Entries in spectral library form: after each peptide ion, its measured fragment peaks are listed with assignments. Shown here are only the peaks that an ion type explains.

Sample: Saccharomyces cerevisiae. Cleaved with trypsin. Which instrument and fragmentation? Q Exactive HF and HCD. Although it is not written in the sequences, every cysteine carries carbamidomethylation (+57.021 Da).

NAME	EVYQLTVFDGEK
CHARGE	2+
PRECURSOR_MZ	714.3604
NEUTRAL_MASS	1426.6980
(101.071,7.57) = immonium Q
(102.055,5.10) = a1
(120.081,12.15) = immonium F
(129.102,12.07) = y1-H2O
(130.086,8.85) = y1-NH3
(136.075,100.00) = immonium Y
(147.113,13.90) = y1
(159.076,7.52) = internal GE-CO
(187.070,3.99) = internal GE
(187.144,5.79) = internal LT-CO
(197.128,5.08) = internal LT-H2O
(201.123,55.91) = a2
(211.108,8.04) = b2-H2O
(215.139,3.98) = internal LT
(229.118,18.65) = b2
(242.149,3.88) = internal QL
(292.128,38.01) = internal YQ
(333.176,28.03) = y3
(374.170,6.34) = b3-H2O
(391.198,5.85) = internal VYQ
(448.203,15.06) = y4
(502.229,4.83) = b4-H2O
(577.260,3.79) = y5-H2O
(595.272,28.44) = y5
(694.340,13.84) = y6
(795.389,29.37) = y7
(890.457,4.12) = y8-H2O
(908.472,30.15) = y8
(1019.502,12.18) = y9-NH3
(1036.536,5.68) = y9
(1199.602,8.20) = y10
END
Certainty: 0.90

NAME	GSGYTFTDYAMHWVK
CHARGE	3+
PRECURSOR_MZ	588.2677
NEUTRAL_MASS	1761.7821
(127.050,13.55) = b2-H2O
(129.102,39.96) = y1-H2O
(130.087,38.61) = y1-NH3
(136.076,100.00) = immonium Y
(145.061,11.26) = b2
(147.113,52.27) = y1
(569.324,13.63) = y4
(700.368,12.43) = y5
(771.401,12.84) = y6
(934.464,14.65) = y7
(1049.485,15.82) = y8
(1150.532,17.42) = y9
END
Certainty: 0.99

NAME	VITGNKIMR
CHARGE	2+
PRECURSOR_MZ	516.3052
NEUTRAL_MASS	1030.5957
(72.081,46.02) = immonium V
(74.061,8.40) = immonium T
(84.081,22.20) = immonium K-NH3
(86.097,100.00) = immonium L/I
(87.056,12.96) = immonium N
(112.088,5.89) = immonium R-NH3
(158.093,4.41) = y1-NH3
(175.119,26.90) = y1
(185.165,78.81) = a2
(213.159,14.59) = b2
(273.119,6.58) = internal TGN
(410.228,14.56) = y7(2+)
(419.243,10.47) = y3
(547.341,6.76) = y4
(661.375,6.05) = y5
(718.403,22.22) = y6
(819.450,79.69) = y7
END
Certainty: 0.99

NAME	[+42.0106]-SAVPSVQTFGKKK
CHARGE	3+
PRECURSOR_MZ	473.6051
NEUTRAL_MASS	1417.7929
(101.071,9.83) = immonium Q
(102.055,11.48) = a1
(120.081,19.69) = immonium F
(129.102,100.00) = y1-H2O
(130.050,10.41) = b1
(130.086,15.91) = y1-NH3
(147.113,28.85) = y1
(183.076,69.21) = b2-H2O
(201.087,28.63) = b2
(266.150,18.16) = internal VPS-H2O
(275.207,11.37) = y2
(284.161,14.69) = internal VPS
(314.219,11.13) = internal GKK
(333.191,14.47) = internal FGK
(460.326,12.87) = y4
(560.333,11.71) = y10(2+)
(560.835,12.26) = y10(2+) 13C
(607.386,12.50) = y5
(708.441,16.89) = y6
(819.484,12.59) = y7-NH3
(836.494,13.60) = y7
(1022.604,20.02) = y9
(1119.671,7.96) = y10
END
Certainty: 0.99

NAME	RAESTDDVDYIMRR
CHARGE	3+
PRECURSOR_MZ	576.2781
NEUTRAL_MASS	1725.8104
(136.075,100.00) = immonium Y
(157.106,12.60) = y1-H2O
(158.092,11.28) = y1-NH3
(175.118,80.71) = y1
(357.187,12.92) = b3
(369.707,80.08) = y5(2+)
(427.221,13.78) = y6(2+)
(445.232,26.49) = y3-NH3
(462.257,12.26) = y3
(476.752,37.33) = y7(2+)
(558.316,15.10) = y4-NH3
(643.267,11.71) = b6-NH3
(660.292,37.55) = b6
(721.379,17.98) = y5-NH3
(758.291,21.64) = b7-NH3
(775.323,89.99) = b7
(836.405,21.52) = y6-NH3
(989.410,40.94) = b9
END
Certainty: 0.99